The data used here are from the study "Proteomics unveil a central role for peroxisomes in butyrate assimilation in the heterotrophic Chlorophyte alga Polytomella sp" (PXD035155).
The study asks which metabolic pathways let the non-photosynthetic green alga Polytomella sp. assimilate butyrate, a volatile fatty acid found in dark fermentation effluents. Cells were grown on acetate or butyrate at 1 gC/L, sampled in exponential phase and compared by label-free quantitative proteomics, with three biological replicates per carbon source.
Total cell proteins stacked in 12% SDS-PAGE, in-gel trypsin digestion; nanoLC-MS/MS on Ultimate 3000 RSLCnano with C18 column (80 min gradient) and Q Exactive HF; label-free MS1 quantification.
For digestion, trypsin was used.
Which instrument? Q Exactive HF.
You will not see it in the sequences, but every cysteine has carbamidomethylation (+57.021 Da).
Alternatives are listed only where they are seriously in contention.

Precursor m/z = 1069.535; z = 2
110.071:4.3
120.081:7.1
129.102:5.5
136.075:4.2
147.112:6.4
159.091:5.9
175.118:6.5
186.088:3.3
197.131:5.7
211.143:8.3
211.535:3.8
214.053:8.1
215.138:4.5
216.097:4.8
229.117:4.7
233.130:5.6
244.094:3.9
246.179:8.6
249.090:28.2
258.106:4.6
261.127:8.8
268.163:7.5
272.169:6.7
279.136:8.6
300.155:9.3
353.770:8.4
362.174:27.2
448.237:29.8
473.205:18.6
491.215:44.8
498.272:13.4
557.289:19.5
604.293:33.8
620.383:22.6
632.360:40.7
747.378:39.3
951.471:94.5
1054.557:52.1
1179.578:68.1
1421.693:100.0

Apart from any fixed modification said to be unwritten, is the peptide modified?
Yes. What should be reported: oxidation on M2.

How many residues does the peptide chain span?
It has 19 residues.

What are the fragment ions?
120.081 imm. F
129.102 y1-18
147.112 y1
229.117 int LD
233.130 int M[+15.9949]L-28
246.179 y2
249.090 b2
261.127 int M[+15.9949]L
300.155 int DAI
362.174 b3
448.237 y4
473.205 b4-18
491.215 b4
604.293 b5
632.360 y6
747.378 y7
951.471 y9
1054.557 b9-18
1179.578 y11
1421.693 y13

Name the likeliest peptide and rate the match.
{"TM[+15.9949]LELLNQLDGFDAISDVK": "confident, 99%"}

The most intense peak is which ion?
m/z 1421.693, ion y13, the last 13 residues (NQLDGFDAISDVK), charge 1+.

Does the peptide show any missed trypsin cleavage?
None were missed.

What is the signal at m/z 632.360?
The peak at m/z 632.360 is assigned to y6, which represents the last 6 residues (AISDVK), charge 1+.